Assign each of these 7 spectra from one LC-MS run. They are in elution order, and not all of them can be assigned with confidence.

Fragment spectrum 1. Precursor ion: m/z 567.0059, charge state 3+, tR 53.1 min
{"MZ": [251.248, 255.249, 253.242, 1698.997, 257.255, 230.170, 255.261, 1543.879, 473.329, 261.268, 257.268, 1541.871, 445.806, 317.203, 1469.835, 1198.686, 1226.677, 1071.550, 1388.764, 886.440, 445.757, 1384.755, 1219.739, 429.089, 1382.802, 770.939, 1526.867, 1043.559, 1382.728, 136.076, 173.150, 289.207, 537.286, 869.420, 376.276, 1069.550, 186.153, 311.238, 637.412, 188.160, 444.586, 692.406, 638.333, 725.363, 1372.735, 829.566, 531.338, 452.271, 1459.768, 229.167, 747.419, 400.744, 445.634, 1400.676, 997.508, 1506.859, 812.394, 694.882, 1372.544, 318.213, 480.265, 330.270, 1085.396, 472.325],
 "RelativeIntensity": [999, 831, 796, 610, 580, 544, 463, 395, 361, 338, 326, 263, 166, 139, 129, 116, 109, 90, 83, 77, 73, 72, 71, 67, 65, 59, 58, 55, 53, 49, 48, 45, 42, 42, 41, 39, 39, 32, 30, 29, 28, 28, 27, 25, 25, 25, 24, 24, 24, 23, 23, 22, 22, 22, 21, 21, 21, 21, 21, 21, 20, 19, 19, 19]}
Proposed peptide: (tmt)-SYGTSSGK(tmt)PK(tmt)
Confidence: probable
Calculated monoisotopic mass: 1697.9921 Da
Intensity explained: 27%
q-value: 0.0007
Peptide ends: one end was not made by the enzyme
Residues the ladder does not order: none
Assigned peaks:
ion	m/z
immonium Y	136.076
cleaved tag	230.170
a1	289.207
b1	317.203
y1	376.276
a2	452.271
y2	473.329
b2	480.265
y6 2+	531.338
b3	537.286
b4	638.333
b5	725.363
b6	812.394
b7	869.420
a8	1198.686
y8	1219.739
b8	1226.677
y9	1382.802
precursor	1698.997

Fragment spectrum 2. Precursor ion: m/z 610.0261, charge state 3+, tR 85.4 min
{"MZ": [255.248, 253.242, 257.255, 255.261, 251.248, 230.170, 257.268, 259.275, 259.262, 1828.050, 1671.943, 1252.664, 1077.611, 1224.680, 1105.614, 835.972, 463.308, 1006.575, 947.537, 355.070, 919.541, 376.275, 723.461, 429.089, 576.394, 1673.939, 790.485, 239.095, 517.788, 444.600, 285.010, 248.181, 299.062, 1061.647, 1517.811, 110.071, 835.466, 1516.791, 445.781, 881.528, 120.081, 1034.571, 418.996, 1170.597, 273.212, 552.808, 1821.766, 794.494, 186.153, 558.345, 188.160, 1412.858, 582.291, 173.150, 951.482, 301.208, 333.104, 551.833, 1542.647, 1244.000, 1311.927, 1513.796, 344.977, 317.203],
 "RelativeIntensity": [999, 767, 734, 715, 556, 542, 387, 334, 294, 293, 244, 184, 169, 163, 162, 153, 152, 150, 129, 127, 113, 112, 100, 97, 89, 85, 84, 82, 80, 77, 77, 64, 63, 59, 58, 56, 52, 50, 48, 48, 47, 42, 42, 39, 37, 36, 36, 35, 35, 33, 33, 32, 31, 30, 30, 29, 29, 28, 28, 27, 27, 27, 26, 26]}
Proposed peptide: (tmt)-AK(tmt)C(cam)ESAFLSK(tmt)
Confidence: probable
Calculated monoisotopic mass: 1827.0533 Da
Intensity explained: 28%
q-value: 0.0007
Peptide ends: one end was not made by the enzyme
Residues the ladder does not order: C3-E4
Assigned peaks:
ion	m/z
immonium F	120.081
cleaved tag	230.170
a1	273.212
b1	301.208
y1	376.275
y2	463.308
b5 2+	517.788
y3	576.394
y4	723.461
y5	794.494
y6	881.528
a4	919.541
b4	947.537
a5	1006.575
b5	1034.571
a6	1077.611
b6	1105.614
y8	1170.597
a7	1224.680
b7	1252.664
precursor	1828.050

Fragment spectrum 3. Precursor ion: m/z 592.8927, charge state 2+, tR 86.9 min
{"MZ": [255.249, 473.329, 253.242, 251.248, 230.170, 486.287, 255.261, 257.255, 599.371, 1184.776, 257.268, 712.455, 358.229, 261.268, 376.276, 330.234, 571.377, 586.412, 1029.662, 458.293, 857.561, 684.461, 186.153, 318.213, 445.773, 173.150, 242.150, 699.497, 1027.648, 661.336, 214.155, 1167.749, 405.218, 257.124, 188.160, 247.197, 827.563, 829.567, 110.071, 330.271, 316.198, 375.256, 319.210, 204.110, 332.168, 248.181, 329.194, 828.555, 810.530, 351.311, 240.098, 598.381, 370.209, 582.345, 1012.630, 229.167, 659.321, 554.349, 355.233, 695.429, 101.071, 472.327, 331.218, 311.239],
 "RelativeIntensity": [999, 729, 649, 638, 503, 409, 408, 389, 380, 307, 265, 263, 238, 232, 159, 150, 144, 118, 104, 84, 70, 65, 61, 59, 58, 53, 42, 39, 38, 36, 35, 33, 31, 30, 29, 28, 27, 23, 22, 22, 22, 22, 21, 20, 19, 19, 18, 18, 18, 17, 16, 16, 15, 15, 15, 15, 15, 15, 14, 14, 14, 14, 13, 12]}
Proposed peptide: (tmt)-TGPLPIK(tmt) at M+1
Confidence: possible
Assigned peaks:
ion	m/z
cleaved tag	230.170
b1	331.218
y1	376.276
y3	586.412
b4	598.381
b5	695.429
y4	699.497

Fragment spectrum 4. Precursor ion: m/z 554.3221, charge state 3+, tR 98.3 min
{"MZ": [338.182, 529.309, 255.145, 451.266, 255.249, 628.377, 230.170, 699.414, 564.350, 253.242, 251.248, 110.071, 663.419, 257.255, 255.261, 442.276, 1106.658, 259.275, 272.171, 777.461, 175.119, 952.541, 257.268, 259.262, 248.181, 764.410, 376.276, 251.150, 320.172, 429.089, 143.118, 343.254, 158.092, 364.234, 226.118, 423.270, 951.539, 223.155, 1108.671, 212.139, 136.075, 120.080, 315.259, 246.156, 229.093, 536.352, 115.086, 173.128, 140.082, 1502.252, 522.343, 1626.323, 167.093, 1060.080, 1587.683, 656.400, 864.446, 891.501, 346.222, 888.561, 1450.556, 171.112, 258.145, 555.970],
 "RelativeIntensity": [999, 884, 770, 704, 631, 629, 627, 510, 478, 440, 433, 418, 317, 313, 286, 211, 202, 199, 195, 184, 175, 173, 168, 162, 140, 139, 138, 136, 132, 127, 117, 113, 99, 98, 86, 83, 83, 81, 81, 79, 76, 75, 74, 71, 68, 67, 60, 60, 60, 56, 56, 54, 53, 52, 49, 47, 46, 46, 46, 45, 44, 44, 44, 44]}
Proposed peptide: SLHILVNNAAVSGLPR
Confidence: confident
Calculated monoisotopic mass: 1659.9420 Da
Intensity explained: 57%
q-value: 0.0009
Organism: Cyprinodon variegatus
Residues the ladder does not order: S1-H3, G13-L14
Assigned peaks:
ion	m/z
immonium H	110.071
internal-AV-CO	143.118
y1-NH3	158.092
internal-AV	171.112
a2	173.128
y1	175.119
internal-LH-CO	223.155
internal-NN	229.093
internal-LH	251.150
y2-NH3	255.145
internal-AVS	258.145
y2	272.171
b3-H2O	320.172
b3	338.182
internal-LHI	364.234
a4	423.270
y4	442.276
b4	451.266
y5	529.309
a5	536.352
b5	564.350
y6	628.377
b6	663.419
y7	699.414
b7	777.461
b8	891.501

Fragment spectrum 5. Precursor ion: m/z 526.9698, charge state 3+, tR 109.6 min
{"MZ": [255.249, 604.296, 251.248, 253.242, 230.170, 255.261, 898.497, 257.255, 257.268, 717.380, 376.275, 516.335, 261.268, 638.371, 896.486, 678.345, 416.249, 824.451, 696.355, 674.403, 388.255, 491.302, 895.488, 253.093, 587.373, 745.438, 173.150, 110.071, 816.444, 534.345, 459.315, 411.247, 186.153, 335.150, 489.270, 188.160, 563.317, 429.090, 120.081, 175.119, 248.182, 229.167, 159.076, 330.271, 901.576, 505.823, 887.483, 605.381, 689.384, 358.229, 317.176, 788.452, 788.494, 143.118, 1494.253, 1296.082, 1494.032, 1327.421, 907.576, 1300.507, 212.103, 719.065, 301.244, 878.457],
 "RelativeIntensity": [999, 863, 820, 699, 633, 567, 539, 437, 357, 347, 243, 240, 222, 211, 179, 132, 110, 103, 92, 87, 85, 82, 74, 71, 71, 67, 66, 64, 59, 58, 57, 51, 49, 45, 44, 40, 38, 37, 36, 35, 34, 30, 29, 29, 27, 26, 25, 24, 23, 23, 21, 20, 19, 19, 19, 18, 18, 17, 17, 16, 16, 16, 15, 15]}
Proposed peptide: (tmt)-GAMDLVASAGTK(tmt)
Confidence: confident
Calculated monoisotopic mass: 1577.8853 Da
Intensity explained: 30%
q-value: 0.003
Peptide ends: one end was not made by the enzyme
Residues the ladder does not order: G1-A2, G10-T11
Assigned peaks:
ion	m/z
cleaved tag	230.170
b2	358.229
y1	376.275
y2-H2O	459.315
b3	489.270
y3-H2O	516.335
y3	534.345
y4-H2O	587.373
b4	604.296
y4	605.381
y5-H2O	674.403
a5	689.384
b5	717.380
y6-H2O	745.438
a6	788.452
b6	816.444
b7	887.483

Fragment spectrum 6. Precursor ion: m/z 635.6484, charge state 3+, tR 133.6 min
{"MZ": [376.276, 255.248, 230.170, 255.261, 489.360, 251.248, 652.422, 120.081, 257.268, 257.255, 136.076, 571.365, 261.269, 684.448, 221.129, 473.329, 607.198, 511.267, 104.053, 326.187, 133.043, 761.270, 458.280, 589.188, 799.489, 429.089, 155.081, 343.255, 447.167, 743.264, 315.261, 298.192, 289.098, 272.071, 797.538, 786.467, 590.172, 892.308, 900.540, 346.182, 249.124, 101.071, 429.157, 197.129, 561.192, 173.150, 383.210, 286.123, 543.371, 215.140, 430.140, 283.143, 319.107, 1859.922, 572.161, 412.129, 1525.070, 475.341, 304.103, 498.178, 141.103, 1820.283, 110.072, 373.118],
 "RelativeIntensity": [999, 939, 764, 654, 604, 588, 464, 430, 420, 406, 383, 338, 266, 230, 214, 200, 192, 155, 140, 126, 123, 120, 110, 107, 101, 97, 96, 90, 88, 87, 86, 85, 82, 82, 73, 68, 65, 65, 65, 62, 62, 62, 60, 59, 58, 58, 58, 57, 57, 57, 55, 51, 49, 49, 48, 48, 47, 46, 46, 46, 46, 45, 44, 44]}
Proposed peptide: QC(cam)TGC(cam)PGMITFYIK(tmt)
Confidence: confident
Calculated monoisotopic mass: 1903.9197 Da
Intensity explained: 46%
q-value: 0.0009
Organism: Cyprinodon variegatus
Residues the ladder does not order: Q1-C2, T3-G4, P6-G7
Assigned peaks:
ion	m/z
a1	101.071
immonium M	104.053
immonium F	120.081
immonium C(cam)	133.043
immonium Y	136.076
cleaved tag	230.170
b2-NH3	272.071
internal-PGM	286.123
b2	289.098
internal-C(cam)TG	319.107
internal-MIT	346.182
b3-NH3	373.118
y1	376.276
b4-H2O	429.157
b4-NH3	430.140
b4	447.167
y2	489.360
b5-H2O	589.188
b5-NH3	590.172
b5	607.198
y3	652.422
b7-H2O	743.264
b7	761.270
y4	799.489
b8	892.308
y5	900.540

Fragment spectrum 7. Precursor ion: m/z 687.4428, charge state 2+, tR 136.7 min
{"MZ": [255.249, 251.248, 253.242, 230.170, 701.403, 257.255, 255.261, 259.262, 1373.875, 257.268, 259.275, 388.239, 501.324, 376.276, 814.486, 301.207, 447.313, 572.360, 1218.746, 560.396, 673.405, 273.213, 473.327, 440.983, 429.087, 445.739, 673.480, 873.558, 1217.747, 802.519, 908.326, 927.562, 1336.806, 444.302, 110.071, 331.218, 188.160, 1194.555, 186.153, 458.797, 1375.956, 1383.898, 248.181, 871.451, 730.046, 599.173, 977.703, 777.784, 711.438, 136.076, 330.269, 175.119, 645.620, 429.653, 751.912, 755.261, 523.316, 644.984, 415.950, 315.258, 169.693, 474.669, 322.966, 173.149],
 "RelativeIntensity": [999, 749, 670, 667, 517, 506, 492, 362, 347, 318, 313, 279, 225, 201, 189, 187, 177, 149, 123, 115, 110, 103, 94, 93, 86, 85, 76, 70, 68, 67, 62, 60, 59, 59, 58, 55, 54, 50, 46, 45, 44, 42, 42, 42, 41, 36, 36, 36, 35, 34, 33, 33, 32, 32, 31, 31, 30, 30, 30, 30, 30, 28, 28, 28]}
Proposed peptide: (tmt)-ASLAEILAK(tmt)
Confidence: confident
Calculated monoisotopic mass: 1372.8695 Da
Intensity explained: 37%
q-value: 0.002
Peptide ends: one end was not made by the enzyme
Residues the ladder does not order: none
Assigned peaks:
ion	m/z
cleaved tag	230.170
a1	273.213
b1	301.207
y1	376.276
b2	388.239
y2	447.313
a3	473.327
b3	501.324
y3	560.396
b4	572.360
a5	673.405
y4	673.480
b5	701.403
y5	802.519
b6	814.486
y6	873.558
b7	927.562
precursor	1373.875

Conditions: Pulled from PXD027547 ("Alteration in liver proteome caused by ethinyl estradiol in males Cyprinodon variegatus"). The sample originates from Cyprinodon variegatus. The proteins underwent trypsin digestion. The mass spectrometer was LTQ Orbitrap Elite.